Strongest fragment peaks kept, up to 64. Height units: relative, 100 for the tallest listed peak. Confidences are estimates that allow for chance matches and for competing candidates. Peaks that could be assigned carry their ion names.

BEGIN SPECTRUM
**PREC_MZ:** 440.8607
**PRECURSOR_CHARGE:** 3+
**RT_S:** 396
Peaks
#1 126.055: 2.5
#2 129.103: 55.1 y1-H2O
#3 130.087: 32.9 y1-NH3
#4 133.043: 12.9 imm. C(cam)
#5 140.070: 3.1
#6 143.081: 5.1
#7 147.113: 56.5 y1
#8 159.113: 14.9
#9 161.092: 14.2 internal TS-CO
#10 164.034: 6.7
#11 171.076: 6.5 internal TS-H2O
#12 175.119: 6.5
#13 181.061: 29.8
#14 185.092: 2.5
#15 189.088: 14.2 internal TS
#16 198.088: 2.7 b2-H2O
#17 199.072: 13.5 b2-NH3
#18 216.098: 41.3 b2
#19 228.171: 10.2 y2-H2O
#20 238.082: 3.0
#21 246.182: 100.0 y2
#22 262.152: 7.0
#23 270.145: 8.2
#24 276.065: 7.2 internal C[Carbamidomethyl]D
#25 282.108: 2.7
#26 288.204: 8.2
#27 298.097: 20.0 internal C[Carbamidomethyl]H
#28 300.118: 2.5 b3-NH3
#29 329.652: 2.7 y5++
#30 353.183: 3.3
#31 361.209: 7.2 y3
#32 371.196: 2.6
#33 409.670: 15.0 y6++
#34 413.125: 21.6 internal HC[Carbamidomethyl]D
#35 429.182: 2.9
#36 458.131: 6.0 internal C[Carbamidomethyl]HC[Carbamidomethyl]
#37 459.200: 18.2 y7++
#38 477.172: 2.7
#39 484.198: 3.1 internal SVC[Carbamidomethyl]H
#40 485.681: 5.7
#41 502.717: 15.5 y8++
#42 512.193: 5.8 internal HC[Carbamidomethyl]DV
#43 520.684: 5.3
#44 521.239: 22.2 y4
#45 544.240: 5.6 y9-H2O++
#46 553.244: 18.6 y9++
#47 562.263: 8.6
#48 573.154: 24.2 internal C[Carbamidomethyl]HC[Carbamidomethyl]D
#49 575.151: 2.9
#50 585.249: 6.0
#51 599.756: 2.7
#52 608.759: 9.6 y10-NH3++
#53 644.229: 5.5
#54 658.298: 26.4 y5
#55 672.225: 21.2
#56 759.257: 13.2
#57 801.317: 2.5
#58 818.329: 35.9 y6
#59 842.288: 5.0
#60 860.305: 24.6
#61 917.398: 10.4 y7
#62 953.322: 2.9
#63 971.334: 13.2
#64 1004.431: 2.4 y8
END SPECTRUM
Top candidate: SQTSVC[Carbamidomethyl]HC[Carbamidomethyl]DVK
Certainty: almost certain
Mods: carbamidomethylation on C6 and carbamidomethylation on C8
Formula: C51H85N17O20S2
Precursor error: +0.3 ppm
Intensity explained: 73%
Backbone bonds with an ion: 9 of 10
Neutral mass: 1319.560 Da
Residues whose order the peaks leave open: S1-Q2

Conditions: Species of origin: Mus musculus. Sample conditions: material: testis lysate; treatment: immunoprecipitation with anti-SMG6. Protein digestion was performed with trypsin. MS2 spectra: HCD, acquired on LTQ Orbitrap Elite.